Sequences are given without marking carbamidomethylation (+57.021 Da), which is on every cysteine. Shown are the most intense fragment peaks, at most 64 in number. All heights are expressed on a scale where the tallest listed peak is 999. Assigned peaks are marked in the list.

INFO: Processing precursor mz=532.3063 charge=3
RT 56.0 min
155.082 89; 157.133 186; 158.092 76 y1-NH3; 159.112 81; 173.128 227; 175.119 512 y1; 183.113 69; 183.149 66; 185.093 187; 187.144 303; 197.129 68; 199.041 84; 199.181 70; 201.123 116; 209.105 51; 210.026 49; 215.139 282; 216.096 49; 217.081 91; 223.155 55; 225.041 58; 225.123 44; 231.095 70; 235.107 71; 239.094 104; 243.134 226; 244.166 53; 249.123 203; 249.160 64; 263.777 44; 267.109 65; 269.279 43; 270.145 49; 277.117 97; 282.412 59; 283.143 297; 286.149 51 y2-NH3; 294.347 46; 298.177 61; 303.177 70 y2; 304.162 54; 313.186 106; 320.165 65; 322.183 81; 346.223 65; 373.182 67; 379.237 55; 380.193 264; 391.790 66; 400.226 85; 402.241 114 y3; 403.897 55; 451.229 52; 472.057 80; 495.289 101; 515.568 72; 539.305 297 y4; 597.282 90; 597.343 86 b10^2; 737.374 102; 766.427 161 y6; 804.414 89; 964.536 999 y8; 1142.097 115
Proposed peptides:
  KLEFIPTNLHVQR (prob. 50%)
  KLEFLPTNLHVQR (prob. 50%)
The sequence fits with Ile and with Leu.

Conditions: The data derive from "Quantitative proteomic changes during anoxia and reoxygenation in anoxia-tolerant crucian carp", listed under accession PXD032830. Experimental condition: organism: Carassius carassius. The enzyme used for digestion was trypsin. Instrument: Q Exactive.